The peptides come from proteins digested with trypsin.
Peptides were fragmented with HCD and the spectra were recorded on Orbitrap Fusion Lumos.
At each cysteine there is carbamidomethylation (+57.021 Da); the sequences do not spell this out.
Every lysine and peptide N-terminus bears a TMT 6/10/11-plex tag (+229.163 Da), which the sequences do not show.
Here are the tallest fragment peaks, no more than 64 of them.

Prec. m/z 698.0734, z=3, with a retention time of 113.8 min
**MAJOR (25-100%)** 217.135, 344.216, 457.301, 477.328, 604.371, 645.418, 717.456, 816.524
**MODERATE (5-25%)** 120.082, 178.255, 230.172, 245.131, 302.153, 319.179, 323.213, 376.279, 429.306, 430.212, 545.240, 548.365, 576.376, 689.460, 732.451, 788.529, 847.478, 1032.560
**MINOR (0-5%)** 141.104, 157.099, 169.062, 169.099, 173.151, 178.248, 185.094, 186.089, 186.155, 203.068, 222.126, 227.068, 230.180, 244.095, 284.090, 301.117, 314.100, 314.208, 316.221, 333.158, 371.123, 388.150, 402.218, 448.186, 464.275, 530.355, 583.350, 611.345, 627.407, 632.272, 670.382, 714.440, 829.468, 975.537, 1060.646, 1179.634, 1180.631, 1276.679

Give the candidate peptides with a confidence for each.
NIFLVPFGQDSPATK
Confidence in the match: almost certain, 99%

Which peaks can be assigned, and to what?
  120.082 imm(F)
  141.104 internal PA-CO
  157.099 internal SP-CO
  169.099 internal PA
  185.094 internal SP
  186.089 internal GQ
  203.068 internal DS
  217.135 internal PF-CO
  230.172 tag ion
  244.095 internal QD
  245.131 internal PF
  301.117 internal GQD
  302.153 internal PFG
  314.208 y4-H2O++
  316.221 a1
  323.213 y4++
  333.158 internal FGQ
  344.216 b1
  376.279 y1
  388.150 internal GQDS
  429.306 a2
  430.212 internal PFGQ
  448.186 internal FGQD
  457.301 b2
  477.328 y2
  530.355 y3-H2O
  545.240 internal PFGQD
  548.365 y3
  576.376 a3
  604.371 b3
  627.407 y4-H2O
  632.272 internal PFGQDS
  645.418 y4
  689.460 a4
  714.440 y5-H2O
  717.456 b4
  732.451 y5
  788.529 a5
  816.524 b5
  829.468 y6-H2O
  847.478 y6
  975.537 y7
  1032.560 y8
  1060.646 b7
  1179.634 y9
  1180.631 y9 M+1
  1276.679 y10

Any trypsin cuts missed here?
None were missed.

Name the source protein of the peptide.
Dipicolinic acid synthetase, B subunit (Dhaf_3661, B8FQZ1), residues 149 to 163.